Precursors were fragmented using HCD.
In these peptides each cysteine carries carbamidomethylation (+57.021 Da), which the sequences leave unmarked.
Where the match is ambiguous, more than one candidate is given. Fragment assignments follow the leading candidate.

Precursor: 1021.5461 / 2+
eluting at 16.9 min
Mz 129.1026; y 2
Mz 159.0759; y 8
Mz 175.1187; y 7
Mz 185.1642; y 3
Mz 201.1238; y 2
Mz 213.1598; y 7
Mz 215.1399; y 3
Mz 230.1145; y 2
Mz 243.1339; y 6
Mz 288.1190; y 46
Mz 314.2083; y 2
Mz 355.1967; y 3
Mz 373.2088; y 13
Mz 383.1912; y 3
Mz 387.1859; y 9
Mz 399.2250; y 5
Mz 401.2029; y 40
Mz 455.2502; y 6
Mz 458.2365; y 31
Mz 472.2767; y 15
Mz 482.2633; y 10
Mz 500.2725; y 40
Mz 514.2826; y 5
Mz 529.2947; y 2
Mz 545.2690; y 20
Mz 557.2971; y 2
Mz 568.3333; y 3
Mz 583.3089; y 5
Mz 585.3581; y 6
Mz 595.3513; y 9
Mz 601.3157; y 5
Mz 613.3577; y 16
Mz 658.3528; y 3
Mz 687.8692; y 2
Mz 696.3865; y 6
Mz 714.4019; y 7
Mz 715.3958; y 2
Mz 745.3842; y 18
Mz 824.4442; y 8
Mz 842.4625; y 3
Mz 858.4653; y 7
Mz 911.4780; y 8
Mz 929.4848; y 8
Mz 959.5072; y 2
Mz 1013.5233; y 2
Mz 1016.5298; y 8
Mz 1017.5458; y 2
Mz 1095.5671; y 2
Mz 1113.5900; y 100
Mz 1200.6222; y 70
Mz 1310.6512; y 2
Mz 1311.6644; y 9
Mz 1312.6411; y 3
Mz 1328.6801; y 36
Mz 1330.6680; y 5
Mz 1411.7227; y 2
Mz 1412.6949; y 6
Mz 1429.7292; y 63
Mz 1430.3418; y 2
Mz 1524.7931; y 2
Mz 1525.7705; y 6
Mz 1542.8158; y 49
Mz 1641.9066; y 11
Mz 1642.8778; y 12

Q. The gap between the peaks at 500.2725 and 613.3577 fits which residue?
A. A residue mass of 113.0841, that of leucine or isoleucine (L/I), matches the observed gap of 113.0852.

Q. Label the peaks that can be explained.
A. b2+ (159.08) | y1+ (175.12) | int(IV-CO) (185.16) | int(LS) (201.12) | int(IV) (213.16) | int(LT) (215.14) | int(TQ) (230.11) | int(EI) (243.13) | b3+ (288.12) | int(VLT) (314.21) | int(LSPG) (355.20) | a4+ (373.21) | b4-H2O+ (383.19) | int(GEIV) (399.23) | b4+ (401.20) | y4+ (458.24) | a5+ (472.28) | b5-H2O+ (482.26) | b5+ (500.27) | y5+ (545.27) | y11++ (557.30) | a6+ (585.36) | b6-H2O+ (595.35) | b6+ (613.36) | y6+ (658.35) | b7-H2O+ (696.39) | b7+ (714.40) | y7+ (745.38) | b8-H2O+ (824.44) | b8+ (842.46) | y8+ (858.47) | b9-H2O+ (911.48) | b9+ (929.48) | y9+ (959.51) | y10+ (1016.53) | y11-H2O+ (1095.57) | y11+ (1113.59) | y12+ (1200.62) | y13-NH3+ (1311.66) | y13+ (1328.68) | y14-H2O+ (1411.72) | y14-NH3+ (1412.69) | y14+ (1429.73) | y15-H2O+ (1524.79) | y15-NH3+ (1525.77) | y15+ (1542.82)

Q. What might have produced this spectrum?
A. TGEIVLTQSPGTLSLSPGER
Confidence in the match: 0.99
Alternatives: nothing close

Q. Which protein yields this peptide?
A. Immunoglobulin kappa variable 3-20 (IGKV3-20, P01619), residues 19 to 38.